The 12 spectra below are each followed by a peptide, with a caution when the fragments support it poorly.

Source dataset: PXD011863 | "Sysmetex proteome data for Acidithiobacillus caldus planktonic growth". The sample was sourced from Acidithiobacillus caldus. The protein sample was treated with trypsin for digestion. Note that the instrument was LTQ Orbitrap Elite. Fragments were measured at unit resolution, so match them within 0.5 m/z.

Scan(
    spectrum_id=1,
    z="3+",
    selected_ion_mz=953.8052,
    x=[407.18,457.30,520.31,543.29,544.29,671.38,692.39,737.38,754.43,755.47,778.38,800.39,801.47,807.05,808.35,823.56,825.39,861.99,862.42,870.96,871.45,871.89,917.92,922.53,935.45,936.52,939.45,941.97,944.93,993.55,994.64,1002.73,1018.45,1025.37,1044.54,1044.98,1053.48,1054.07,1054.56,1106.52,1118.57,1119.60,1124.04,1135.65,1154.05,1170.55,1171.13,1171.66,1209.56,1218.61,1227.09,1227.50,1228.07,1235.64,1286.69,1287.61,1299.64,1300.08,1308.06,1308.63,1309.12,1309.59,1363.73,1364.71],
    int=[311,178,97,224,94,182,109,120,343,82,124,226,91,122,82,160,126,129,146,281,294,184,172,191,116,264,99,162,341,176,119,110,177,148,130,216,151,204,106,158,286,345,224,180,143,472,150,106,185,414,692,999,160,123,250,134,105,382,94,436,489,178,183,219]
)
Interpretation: FIN[+0.9840]LQTHYTPAGQTDFAQAYALYPK (45%); alternatively FINLQ[+0.9840]THYTPAGQTDFAQAYALYPK (35%); alternatively FINLQTHYTPAGQTDFAQ[+0.9840]AYALYPK (10%)
Peak identities (top candidate): 407.18: y3; 520.31: y4; 754.43: y6; 755.47: y6+i; 825.39: y7; 870.96: y16²⁺; 935.45: y8-H2O; 936.52: y8-NH3; 944.93: b17-H2O²⁺; 1018.45: b8; 1053.48: b19²⁺; 1119.60: b9; 1170.55: b21²⁺; 1227.50: b22²⁺; 1286.69: y11; 1300.08: y23²⁺; 1309.12: b23²⁺

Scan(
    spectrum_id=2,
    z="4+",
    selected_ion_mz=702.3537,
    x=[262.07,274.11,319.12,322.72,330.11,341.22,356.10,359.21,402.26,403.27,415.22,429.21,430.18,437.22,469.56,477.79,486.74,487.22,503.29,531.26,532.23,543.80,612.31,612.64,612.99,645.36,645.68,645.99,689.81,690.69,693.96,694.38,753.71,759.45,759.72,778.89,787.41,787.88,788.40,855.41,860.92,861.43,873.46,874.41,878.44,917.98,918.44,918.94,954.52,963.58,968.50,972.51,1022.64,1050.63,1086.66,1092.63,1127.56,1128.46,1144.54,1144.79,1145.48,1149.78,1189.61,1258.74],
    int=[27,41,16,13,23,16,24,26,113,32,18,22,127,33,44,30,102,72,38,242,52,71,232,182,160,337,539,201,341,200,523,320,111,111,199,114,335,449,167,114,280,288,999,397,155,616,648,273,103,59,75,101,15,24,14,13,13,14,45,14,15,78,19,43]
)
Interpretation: QLLDHAAEHGYGIPAFNVNNLEQ[+0.9840]VR (55%); alternatively QLLDHAAEHGYGIPAFNVNN[+0.9840]LEQVR (35%); alternatively QLLDHAAEHGYGIPAFNVN[+0.9840]NLEQVR (5%)
Peak identities (top candidate): 274.11: y2; 437.22: y7²⁺; 486.74: y8²⁺; 543.80: y9²⁺; 612.31: b17³⁺; 645.36: y5; 645.68: b18³⁺; 694.38: b13-H2O²⁺; 759.45: y6; 778.89: b15-NH3²⁺ or b15-H2O²⁺; 787.88: b15²⁺; 855.41: y7-H2O; 860.92: b16²⁺; 873.46: y7; 874.41: y7+i; 878.44: b8; 918.44: b17²⁺; 954.52: y8-H2O; 972.51: y8

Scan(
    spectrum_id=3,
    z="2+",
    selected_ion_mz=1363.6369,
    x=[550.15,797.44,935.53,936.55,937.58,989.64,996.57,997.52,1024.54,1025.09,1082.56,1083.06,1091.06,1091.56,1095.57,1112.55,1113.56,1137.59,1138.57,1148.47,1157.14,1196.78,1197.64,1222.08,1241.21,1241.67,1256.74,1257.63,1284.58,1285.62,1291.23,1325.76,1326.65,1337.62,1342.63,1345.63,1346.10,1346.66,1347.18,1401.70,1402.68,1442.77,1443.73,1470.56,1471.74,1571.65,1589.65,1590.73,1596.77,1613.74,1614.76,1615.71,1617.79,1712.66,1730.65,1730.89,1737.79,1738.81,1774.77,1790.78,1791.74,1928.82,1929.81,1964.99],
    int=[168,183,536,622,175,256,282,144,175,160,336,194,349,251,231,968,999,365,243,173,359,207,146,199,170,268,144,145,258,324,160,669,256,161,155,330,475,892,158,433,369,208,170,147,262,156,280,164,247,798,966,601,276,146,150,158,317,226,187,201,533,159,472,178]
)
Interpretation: IGIFDNHSLDGSN[+0.9840]AFSDFGTNALNAK (80%)
Peak identities: 797.44: b7; 935.53: y9; 997.52: b9; 1025.09: y20-H2O²⁺; 1091.06: y21²⁺; 1095.57: b10-NH3; 1112.55: b10; 1137.59: y11; 1138.57: y11+i; 1148.47: y22²⁺; 1222.08: y23²⁺; 1256.74: b12; 1284.58: y12; 1337.62: y13-H2O; 1442.77: b14; 1443.73: b14+i; 1470.56: y14; 1571.65: b15-H2O; 1589.65: b15; 1590.73: b15+i; 1596.77: y16-H2O; 1614.76: y16; 1615.71: y16+i; 1712.66: y17-NH3; 1774.77: b17-NH3; 1791.74: b17; 1929.81: y19

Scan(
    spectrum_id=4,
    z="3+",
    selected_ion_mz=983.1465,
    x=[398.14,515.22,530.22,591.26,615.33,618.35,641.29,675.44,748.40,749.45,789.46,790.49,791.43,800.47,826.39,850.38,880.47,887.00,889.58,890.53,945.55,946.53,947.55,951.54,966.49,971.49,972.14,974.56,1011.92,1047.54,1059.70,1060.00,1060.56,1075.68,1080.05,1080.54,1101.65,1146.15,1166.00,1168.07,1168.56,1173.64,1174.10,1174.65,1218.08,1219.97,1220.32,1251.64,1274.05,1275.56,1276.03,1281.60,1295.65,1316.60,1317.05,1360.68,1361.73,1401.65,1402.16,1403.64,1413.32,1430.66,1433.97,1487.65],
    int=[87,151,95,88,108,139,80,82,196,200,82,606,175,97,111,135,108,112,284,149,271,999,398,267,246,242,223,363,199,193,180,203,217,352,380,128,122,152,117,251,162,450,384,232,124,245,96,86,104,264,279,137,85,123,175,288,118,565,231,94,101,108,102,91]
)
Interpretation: ADTNLSGPGYANQIDAWNLGVN[+0.9840]GGLMGIK (90%)
Peak identities: 515.22: b5; 618.35: y6; 641.29: b7-H2O; 675.44: y7; 790.49: y8; 791.43: y8+i; 889.58: y9; 890.53: y9+i; 946.53: y10; 947.55: y10+i; 1047.54: b11; 1059.70: y11; 1166.00: b23²⁺; 1173.64: y12 or y23²⁺; 1274.05: y25²⁺; 1401.65: b28²⁺

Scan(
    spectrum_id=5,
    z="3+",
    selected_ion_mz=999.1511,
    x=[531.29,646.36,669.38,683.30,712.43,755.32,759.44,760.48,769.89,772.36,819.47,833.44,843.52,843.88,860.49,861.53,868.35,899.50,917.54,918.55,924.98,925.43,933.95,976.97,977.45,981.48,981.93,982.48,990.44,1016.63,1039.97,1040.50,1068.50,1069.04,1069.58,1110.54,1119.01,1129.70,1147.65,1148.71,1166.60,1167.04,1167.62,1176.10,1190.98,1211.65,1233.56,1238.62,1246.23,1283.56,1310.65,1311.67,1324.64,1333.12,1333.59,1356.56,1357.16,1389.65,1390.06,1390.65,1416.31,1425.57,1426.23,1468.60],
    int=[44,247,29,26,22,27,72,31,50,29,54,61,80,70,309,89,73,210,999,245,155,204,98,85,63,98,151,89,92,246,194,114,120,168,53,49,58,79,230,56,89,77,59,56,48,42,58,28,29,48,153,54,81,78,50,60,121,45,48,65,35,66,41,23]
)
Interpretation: AIVN[+0.9840]GEYDHLPEQAFYMVGTIDEAIAK (70%); alternatively AIVNGEYDHLPEQ[+0.9840]AFYMVGTIDEAIAK (25%)
Peak identities (top candidate): 531.29: y5; 646.36: y6; 759.44: y7; 760.48: y7+i; 769.89: b14²⁺; 843.52: b15²⁺ or y8-NH3; 860.49: y8; 861.53: y8+i; 899.50: y9-H2O; 917.54: y9; 918.55: y9+i; 924.98: b16²⁺; 981.48: b17-H2O²⁺; 990.44: b17²⁺; 1016.63: y10; 1039.97: b18²⁺; 1068.50: b19²⁺; 1119.01: b20²⁺; 1129.70: y11-H2O; 1147.65: y11; 1148.71: y11+i; 1166.60: b21-H2O²⁺; 1310.65: y12; 1333.12: b24²⁺; 1356.56: y24²⁺; 1389.65: b25²⁺

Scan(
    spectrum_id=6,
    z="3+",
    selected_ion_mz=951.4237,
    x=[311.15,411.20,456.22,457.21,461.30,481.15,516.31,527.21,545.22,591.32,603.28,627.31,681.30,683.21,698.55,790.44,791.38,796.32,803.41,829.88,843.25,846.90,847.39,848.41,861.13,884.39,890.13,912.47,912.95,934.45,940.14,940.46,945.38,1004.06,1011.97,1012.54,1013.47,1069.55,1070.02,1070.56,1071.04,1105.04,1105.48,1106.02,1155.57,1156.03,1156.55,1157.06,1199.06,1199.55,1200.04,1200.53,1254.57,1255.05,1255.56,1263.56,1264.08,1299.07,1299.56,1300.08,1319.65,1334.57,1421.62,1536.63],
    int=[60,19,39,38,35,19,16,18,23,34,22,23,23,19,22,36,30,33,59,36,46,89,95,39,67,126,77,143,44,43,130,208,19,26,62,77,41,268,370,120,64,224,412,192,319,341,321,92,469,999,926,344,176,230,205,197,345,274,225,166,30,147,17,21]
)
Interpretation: ANAAQSTADQAMSTANSANQKAEEAN[+0.9840]EK (35%); alternatively ANAAQSTADQAMSTANSAN[+0.9840]QKAEEANEK (20%); alternatively ANAAQSTADQAMSTANSANQ[+0.9840]KAEEANEK (20%)
Peak identities (top candidate): 311.15: b4-NH3; 456.22: b5; 591.32: y5; 627.31: b7-NH3; 803.41: y15²⁺; 912.47: y17²⁺; 940.46: b10-H2O; 1011.97: y19²⁺; 1069.55: y20²⁺; 1105.48: y21²⁺; 1155.57: y22²⁺; 1199.06: y23²⁺; 1299.07: y25²⁺; 1319.65: y12; 1334.57: y26²⁺

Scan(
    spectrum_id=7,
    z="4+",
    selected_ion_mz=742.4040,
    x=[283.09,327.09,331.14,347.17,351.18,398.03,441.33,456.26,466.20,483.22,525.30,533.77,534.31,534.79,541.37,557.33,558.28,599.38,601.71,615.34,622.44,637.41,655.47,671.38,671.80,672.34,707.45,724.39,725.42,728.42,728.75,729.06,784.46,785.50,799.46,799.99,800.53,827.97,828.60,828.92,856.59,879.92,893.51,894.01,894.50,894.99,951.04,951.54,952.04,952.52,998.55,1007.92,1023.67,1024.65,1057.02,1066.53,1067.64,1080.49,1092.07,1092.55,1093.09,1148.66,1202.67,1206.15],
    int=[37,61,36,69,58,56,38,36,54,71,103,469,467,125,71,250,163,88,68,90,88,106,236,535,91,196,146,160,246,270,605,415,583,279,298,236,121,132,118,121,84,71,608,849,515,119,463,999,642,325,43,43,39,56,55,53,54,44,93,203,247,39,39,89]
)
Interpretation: [+43.0058]-RPIVIPMDIVVHAIGMDPNALNPEIAK (65%)
Peak identities: 331.14: y3; 483.22: b8²⁺; 533.77: y10²⁺ or b14³⁺; 557.33: y5; 622.44: b5; 671.38: y6; 707.45: b12²⁺; 728.75: b20³⁺; 784.46: y7; 785.50: y7+i; 799.46: b14²⁺; 827.97: b15²⁺; 893.51: b16²⁺; 951.04: b17²⁺; 1066.53: y10; 1092.55: b20²⁺; 1148.66: b21²⁺

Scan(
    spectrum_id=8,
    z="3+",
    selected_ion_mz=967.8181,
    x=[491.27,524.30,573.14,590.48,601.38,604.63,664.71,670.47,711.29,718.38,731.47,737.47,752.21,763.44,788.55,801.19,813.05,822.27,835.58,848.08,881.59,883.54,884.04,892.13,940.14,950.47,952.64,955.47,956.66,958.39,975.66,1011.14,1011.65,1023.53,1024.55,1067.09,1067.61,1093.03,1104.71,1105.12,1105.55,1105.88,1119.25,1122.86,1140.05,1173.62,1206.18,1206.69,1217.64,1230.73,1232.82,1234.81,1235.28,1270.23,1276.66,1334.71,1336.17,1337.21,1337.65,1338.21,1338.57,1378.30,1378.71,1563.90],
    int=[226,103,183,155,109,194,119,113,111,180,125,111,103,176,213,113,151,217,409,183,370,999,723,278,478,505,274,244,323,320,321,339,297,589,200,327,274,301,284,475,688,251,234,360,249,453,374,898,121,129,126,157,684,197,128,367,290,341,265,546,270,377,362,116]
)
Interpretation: [+43.0058]-GDLDILNFALNAEHQAIAAYQVGAESK (60%)
Peak identities: 491.27: y5; 590.48: y6 or y17-H2O³⁺; 604.63: y12²⁺; 670.47: b6; 718.38: y7; 848.08: b15²⁺; 881.59: y8; 883.54: b16²⁺; 940.14: b17²⁺; 950.47: y18²⁺; 952.64: y9; 975.66: b18²⁺; 1011.14: b19²⁺; 1023.53: y10; 1024.55: y10+i; 1093.03: b20²⁺; 1206.18: b22²⁺; 1234.81: b23²⁺; 1270.23: b24²⁺; 1334.71: b25²⁺; 1378.30: b26²⁺

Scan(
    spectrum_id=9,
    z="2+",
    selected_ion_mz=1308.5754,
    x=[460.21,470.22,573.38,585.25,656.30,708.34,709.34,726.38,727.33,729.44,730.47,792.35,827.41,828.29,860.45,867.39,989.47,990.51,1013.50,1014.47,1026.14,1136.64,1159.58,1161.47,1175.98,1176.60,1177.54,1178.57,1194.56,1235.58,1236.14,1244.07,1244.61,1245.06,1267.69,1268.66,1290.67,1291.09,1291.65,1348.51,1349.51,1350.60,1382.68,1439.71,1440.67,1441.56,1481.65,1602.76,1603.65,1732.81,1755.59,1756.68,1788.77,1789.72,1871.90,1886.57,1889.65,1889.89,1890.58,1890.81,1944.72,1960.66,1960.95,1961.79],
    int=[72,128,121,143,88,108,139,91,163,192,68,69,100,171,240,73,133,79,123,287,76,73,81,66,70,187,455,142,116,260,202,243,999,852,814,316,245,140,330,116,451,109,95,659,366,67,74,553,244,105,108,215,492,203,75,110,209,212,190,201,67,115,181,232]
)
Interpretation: AGHGFN[+0.9840]AATGEYGDMFEMGVIDPTK (95%)
Peak identities: 460.21: y4; 470.22: b5; 573.38: y5; 585.25: b6; 656.30: b7; 709.34: b8-H2O; 727.33: b8; 729.44: y7; 730.47: y7+i; 828.29: b9; 860.45: y8; 867.39: b10-H2O; 989.47: y9; 990.51: y9+i; 1014.47: b11; 1136.64: y10; 1159.58: b12-H2O; 1177.54: b12; 1178.57: b12+i; 1235.58: b24²⁺ or y23-H2O²⁺; 1244.61: y23²⁺; 1267.69: y11; 1268.66: y11+i; 1349.51: b14; 1350.60: b14+i; 1382.68: y12; 1439.71: y13; 1440.67: y13+i; 1602.76: y14; 1603.65: y14+i; 1756.68: b17; 1788.77: y16; 1789.72: y16+i; 1871.90: y17-H2O; 1889.89: y17; 1944.72: b19; 1960.95: y18; 1961.79: y18+i

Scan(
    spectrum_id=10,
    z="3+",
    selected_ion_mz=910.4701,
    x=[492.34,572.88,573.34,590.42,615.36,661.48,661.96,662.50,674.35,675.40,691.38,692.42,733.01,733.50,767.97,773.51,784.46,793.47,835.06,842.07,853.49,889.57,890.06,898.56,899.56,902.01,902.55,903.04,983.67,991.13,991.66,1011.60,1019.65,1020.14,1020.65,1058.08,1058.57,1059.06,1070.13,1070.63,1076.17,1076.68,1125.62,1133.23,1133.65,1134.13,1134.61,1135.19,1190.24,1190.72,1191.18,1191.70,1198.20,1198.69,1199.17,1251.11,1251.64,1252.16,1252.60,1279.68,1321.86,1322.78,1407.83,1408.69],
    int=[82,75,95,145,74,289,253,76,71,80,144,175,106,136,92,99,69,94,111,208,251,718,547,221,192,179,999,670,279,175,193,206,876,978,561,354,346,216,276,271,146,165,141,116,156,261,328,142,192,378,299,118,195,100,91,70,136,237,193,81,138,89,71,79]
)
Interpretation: WYNN[+0.9840]IGGQIDFVPLQPTAKPGGDIK (35%); alternatively WYNNIGGQ[+0.9840]IDFVPLQPTAKPGGDIK (25%); alternatively WYN[+0.9840]NIGGQIDFVPLQPTAKPGGDIK (20%)
Peak identities (top candidate): 492.34: y10²⁺; 661.48: y13²⁺; 692.42: b5; 784.46: y15²⁺; 842.07: y16²⁺; 898.56: y17²⁺; 983.67: y10; 991.13: y19²⁺; 1019.65: y20²⁺; 1076.17: y21²⁺; 1133.65: y22²⁺; 1190.72: y23²⁺; 1321.86: y13; 1322.78: y13+i; 1408.69: b12

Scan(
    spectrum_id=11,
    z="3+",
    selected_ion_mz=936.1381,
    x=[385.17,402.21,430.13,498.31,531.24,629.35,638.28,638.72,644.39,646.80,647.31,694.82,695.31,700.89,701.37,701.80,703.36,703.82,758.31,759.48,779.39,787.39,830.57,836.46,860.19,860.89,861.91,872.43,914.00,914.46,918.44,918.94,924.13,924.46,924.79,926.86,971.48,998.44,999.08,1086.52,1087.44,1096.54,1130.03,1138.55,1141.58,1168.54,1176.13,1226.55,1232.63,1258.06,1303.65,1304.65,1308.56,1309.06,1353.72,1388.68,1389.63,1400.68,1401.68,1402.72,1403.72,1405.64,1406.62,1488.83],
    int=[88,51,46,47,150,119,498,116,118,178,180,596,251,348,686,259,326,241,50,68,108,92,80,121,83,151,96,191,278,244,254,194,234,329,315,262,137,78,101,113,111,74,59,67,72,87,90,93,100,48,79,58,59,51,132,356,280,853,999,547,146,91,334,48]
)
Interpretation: QLLDHAAEHGYGIPAFN[+0.9840]VNNLEQVR (85%); alternatively QLLDHAAEHGYGIPAFNVNNLEQVR picked at isotope +1 (10%)
Peak identities (top candidate): 385.17: y3-NH3; 402.21: y3; 531.24: y4; 644.39: y5; 646.80: b12²⁺; 701.37: y12²⁺; 703.36: b13²⁺; 759.48: b21³⁺; 787.39: b15²⁺; 860.89: b16²⁺; 872.43: y7; 918.44: b17²⁺; 971.48: y8; 998.44: b9-NH3; 1086.52: y9; 1138.55: b21²⁺; 1226.55: y22²⁺; 1258.06: b23-H2O²⁺; 1401.68: y12; 1402.72: y12+i; 1405.64: b13

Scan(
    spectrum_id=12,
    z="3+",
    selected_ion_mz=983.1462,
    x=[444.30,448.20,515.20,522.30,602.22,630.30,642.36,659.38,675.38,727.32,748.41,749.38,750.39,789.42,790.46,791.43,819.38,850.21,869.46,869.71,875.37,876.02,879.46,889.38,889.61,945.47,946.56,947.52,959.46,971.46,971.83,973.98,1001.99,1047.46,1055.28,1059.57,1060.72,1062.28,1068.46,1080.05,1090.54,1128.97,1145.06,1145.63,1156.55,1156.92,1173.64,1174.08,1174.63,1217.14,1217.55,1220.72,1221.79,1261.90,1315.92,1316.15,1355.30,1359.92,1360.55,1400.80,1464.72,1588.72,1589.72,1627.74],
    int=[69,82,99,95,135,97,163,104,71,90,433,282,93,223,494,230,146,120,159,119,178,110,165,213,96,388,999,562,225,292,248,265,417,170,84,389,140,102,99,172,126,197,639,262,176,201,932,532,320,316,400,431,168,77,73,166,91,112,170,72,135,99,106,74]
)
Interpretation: ADTNLSGPGYANQIDAWNLGVN[+0.9840]GGLMGIK (75%); alternatively ADTNLSGPGYANQIDAWN[+0.9840]LGVNGGLMGIK (10%)
Peak identities (top candidate): 448.20: y4; 515.20: b5; 602.22: b6; 642.36: b7-NH3; 659.38: b7; 675.38: y7; 790.46: y8; 791.43: y8+i; 889.38: y9; 946.56: y10; 947.52: y10+i; 959.46: b10-NH3; 1047.46: b11; 1059.57: y11; 1060.72: y11+i; 1068.46: y20²⁺; 1145.06: y22²⁺; 1156.55: b23-H2O²⁺ or y12-NH3; 1173.64: y12; 1174.08: y23²⁺; 1217.55: y24²⁺; 1316.15: b26²⁺; 1588.72: b16; 1589.72: b16+i